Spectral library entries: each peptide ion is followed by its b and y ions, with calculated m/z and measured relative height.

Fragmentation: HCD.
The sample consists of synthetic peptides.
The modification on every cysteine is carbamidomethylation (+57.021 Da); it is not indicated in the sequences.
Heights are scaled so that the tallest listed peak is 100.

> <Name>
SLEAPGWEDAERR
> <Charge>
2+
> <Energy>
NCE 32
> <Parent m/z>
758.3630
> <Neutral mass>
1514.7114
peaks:
175.119   34 "y1",
201.123   58 "b2",
330.166   51 "b3",
331.220   29 "y2",
401.203   9 "b4",
481.228   7 "y7++",
509.739   7 "y8++",
531.300   37 "y4",
558.265   100 "y9++",
593.784   100 "y10++",
646.327   9 "y5",
658.305   16 "y11++",
714.847   5 "y12++",
741.357   5 "b7",
775.369   3 "y6",
961.449   3 "y7",
1018.470   3 "y8",
1115.523   27 "y9",
1186.560   5 "y10",
1341.607   9 "b12"

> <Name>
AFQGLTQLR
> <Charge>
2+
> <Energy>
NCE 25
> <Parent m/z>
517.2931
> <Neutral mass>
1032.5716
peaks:
175.119   6 "y1",
219.113   28 "b2",
259.158   2 "y4++",
288.203   9 "y2",
315.700   1 "y5++",
347.171   14 "b3",
404.193   6 "b4",
408.240   43 "y7++",
416.262   11 "y3",
481.775   12 "y8++",
517.309   46 "y4",
618.325   1 "b6",
630.393   12 "y5",
687.415   100 "y6",
746.383   1 "b7",
815.473   54 "y7",
859.467   1 "b8",
962.542   1 "y8"

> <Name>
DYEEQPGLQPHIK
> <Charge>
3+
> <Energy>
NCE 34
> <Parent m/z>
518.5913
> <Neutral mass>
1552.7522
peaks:
147.113   36 "y1",
247.658   7 "y4++",
260.197   23 "y2",
279.098   52 "b2",
311.687   1 "y5++",
368.229   4 "y6++",
396.740   2 "y7++",
397.256   19 "y3",
408.140   21 "b3",
445.266   83 "y8++",
494.309   100 "y4",
509.296   1 "y9++",
537.183   9 "b4",
622.367   10 "y5",
638.338   1 "y11++",
665.241   4 "b5",
735.451   8 "y6",
792.473   18 "y7",
819.316   2 "b7",
889.525   61 "y8",
1017.584   1 "y9"

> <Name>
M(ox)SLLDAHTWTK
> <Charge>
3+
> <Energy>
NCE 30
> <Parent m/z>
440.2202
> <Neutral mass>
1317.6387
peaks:
147.113   30 "y1",
235.075   11 "b2",
248.160   14 "y2",
336.677   18 "y5++",
348.159   6 "b3",
372.195   47 "y6++",
429.709   51 "y7++",
434.240   9 "y3",
486.251   100 "y8++",
535.287   32 "y4",
542.793   18 "y9++",
586.309   10 "y10++",
672.346   10 "y5",
743.383   14 "y6",
858.410   31 "y7",
971.495   10 "y8"

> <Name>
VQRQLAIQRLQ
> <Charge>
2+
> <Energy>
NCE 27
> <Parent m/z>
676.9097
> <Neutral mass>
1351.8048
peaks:
147.076   100 "y1",
228.134   13 "b2",
260.160   9 "y2",
384.235   24 "b3",
544.320   13 "y4",
547.333   50 "b9++",
603.875   38 "b10++",
657.404   10 "y5",
728.441   17 "y6",
809.499   22 "b7",
841.525   14 "y7",
969.584   23 "y8"

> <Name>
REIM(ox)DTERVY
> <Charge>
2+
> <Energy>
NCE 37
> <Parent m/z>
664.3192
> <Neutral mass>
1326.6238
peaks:
182.081   23 "y1",
281.150   12 "y2",
286.151   21 "b2",
331.152   1 "b5++",
381.676   2 "b6++",
391.688   1 "y6++",
399.235   14 "b3",
437.251   35 "y3",
524.248   21 "b8++",
546.270   8 "b4",
566.293   22 "y4",
573.782   3 "b9++",
661.297   19 "b5",
667.341   100 "y5",
762.345   6 "b6",
782.368   18 "y6",
891.388   7 "b7",
929.403   2 "y7",
1042.487   2 "y8",
1171.530   1 "y9"

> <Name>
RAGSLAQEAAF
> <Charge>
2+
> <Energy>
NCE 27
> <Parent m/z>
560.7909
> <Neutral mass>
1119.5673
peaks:
166.086   45 "y1",
228.146   1 "b2",
237.123   36 "y2",
278.664   5 "b6++",
308.160   3 "y3",
342.693   18 "b7++",
372.199   2 "b4",
407.214   100 "b8++",
437.203   2 "y4",
442.733   71 "b9++",
478.251   14 "b10++",
485.283   12 "b5",
556.320   23 "b6",
565.262   1 "y5",
684.379   29 "b7",
813.421   40 "b8",
884.458   62 "b9",
955.496   45 "b10"

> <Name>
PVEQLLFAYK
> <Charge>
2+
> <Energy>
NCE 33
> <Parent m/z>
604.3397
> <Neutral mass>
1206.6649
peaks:
147.113   76 "y1",
197.128   86 "b2",
310.176   45 "y2",
326.171   34 "b3",
381.213   27 "y3",
454.230   15 "b4",
528.282   31 "y4",
567.314   13 "b5",
641.366   37 "y5",
680.398   16 "b6",
754.450   33 "y6",
882.508   20 "y7",
1011.551   100 "y8",
1110.619   40 "y9"